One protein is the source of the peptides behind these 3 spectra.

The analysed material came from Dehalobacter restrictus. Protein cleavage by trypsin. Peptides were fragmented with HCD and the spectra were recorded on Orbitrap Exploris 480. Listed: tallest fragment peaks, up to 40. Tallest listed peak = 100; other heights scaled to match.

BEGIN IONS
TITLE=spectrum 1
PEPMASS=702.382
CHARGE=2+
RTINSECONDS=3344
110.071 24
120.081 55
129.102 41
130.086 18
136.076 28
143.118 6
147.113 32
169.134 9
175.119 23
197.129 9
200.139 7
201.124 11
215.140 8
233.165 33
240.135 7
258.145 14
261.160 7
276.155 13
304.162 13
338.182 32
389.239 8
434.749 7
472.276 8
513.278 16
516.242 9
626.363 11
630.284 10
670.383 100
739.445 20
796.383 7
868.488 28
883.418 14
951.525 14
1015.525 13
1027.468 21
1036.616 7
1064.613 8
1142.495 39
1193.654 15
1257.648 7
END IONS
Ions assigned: 147.113 y1+, 276.155 y2+, 389.239 y3+, 513.278 b4+, 626.363 b5+, 739.445 b6+, 868.488 b7+, 434.749 b7++, 1015.525 b8+, 1257.648 b10+, 129.102 y1-H2O+, 130.086 y1-NH3+, 258.145 y2-H2O+, 472.276 y4-CH4SO+, 951.525 b8-CH4SO+, 1064.613 b9-CH4SO+, 1193.654 b10-CH4SO+, 670.383 parent-CH4SO++
Interpretation: IRQDIIEM(+15.99)LEK
Chance of being right: 99%
Other possibilities: none

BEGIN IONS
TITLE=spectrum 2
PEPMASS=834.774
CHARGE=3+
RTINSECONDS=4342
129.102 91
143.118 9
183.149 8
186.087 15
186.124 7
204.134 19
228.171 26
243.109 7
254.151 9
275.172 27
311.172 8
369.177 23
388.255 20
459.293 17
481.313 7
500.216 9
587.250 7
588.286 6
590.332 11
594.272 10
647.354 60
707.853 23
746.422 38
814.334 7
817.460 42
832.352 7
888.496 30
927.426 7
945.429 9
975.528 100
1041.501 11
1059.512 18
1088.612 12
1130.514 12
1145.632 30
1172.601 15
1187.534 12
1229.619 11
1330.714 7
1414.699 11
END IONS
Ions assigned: 204.134 y2+, 275.172 y3+, 388.255 y4+, 459.293 y5+, 590.332 y6+, 647.354 y7+, 746.422 y8+, 817.460 y9+, 888.496 y10+, 975.528 y11+, 1088.612 y12+, 1145.632 y13+, 1330.714 y15+, 228.171 b2+, 481.313 b5+, 1059.512 b11+, 1172.601 b12+, 1229.619 b13+, 1414.699 b15+, 707.853 b15++, 129.102 y1-H2O+, 186.124 y2-H2O+, 1041.501 b11-H2O+, 186.087 internal-GQ, 243.109 internal-GQG, 254.151 internal-VPG, 369.177 internal-PGVD, 500.216 internal-PGVDM, 587.250 internal-PGVDMS
Interpretation: KVPGVDMSTGSLGQGISAAVGMALAGK
Chance of being right: 99%
Other possibilities: none

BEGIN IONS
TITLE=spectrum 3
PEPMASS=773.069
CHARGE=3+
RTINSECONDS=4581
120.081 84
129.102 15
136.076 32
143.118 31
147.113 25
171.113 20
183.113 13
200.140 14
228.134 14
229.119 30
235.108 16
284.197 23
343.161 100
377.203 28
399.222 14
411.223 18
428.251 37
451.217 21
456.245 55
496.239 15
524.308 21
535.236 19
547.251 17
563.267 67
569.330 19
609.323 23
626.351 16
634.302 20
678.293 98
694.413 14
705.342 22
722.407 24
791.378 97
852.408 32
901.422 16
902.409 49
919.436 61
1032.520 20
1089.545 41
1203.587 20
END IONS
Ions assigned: 147.113 y1+, 377.203 y3+, 563.267 y5+, 678.293 y6+, 791.378 y7+, 919.436 y8+, 1032.520 y9+, 1089.545 y10+, 1203.587 y11+, 229.119 b2+, 343.161 b3+, 456.245 b4+, 569.330 b5+, 626.351 b6+, 129.102 y1-H2O+, 901.422 y8-H2O+, 902.409 y8-NH3+, 451.217 y8-H2O++, 609.323 b6-NH3+, 722.407 b7-NH3+, 428.251 a4+, 143.118 internal-IG-CO, 171.113 internal-IG, 200.140 internal-NL-CO, 228.134 internal-NL, 284.197 internal-LIG, 399.222 internal-GILD, 120.081 imm F
Interpretation: LDNLIGILDFNGLQIDGETEK
Chance of being right: 99%
Other possibilities: none
Apparently also in the isolation window: LAFSMYPTSIDELFAVSDADK (3+), giving 535.236 y5+, 634.302 y6+, 705.342 y7+, 852.408 y8+

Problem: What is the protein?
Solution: Transketolase (GQ588_14215, A0A857DLW0).

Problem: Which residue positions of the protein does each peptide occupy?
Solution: IRQDIIEMLEK (11-21), KVPGVDMSTGSLGQGISAAVGMALAGK (104-130), LDNLIGILDFNGLQIDGETEK (164-184).

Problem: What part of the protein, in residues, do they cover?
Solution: They account for 59 of the protein's 270 residues (22%).